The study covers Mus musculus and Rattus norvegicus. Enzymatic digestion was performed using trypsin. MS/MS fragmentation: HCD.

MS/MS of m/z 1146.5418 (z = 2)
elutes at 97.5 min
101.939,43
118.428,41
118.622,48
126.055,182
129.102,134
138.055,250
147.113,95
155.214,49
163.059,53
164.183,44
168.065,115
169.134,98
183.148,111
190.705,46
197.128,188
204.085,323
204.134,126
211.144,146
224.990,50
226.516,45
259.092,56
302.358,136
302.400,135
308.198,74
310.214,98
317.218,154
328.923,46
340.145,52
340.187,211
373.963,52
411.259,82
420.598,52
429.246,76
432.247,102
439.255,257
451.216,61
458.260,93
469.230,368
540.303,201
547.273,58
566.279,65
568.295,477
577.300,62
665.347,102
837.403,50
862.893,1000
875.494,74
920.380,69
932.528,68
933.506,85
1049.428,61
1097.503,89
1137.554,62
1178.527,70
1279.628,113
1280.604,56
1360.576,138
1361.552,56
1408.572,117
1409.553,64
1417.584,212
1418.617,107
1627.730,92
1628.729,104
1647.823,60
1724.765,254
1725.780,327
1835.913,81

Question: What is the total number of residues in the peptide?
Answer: Its length is 21 residues.

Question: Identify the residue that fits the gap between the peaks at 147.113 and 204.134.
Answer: The distance between the peaks is 57.021, which fits the residue mass of glycine (G), 57.021.

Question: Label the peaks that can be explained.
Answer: 129.102 is y1-H2O | 147.113 is y1 | 169.134 is a2 | 183.148 is int PL-CO | 197.128 is b2 | 204.134 is y2 | 211.144 is int PL | 259.092 is int EE | 308.198 is int PPL | 310.214 is b3 | 317.218 is y3 | 340.187 is int PLE | 411.259 is a4 | 432.247 is y4 | 439.255 is b4 | 469.230 is int PLEE | 540.303 is a5 | 547.273 is y5 | 566.279 is int PLEEP | 568.295 is b5 | 577.300 is int PPLGPD | 665.347 is b6 | 862.893 is y16(2+) | 875.494 is b8 | 920.380 is y8 | 932.528 is b9 | 1049.428 is y9 | 1137.554 is p-H2O(2+) | 1360.576 is y12 | 1417.584 is y13 | 1627.730 is y15 | 1628.729 is y15+i | 1724.765 is y16 | 1725.780 is y16+i

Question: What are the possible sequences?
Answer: VPLEEPPLGPDVEEEDDDLGK - 99%

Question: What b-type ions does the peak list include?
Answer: b2, b3, b4, b5, b6, b8 and b9.

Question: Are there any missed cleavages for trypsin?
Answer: No missed cleavages.

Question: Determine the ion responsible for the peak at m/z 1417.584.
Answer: m/z 1417.584 is y13: the last 13 residues (GPDVEEEDDDLGK), charge 1+.

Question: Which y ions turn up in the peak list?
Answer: y1, y2, y3, y4, y5, y8, y9, y12, y13, y15 and y16.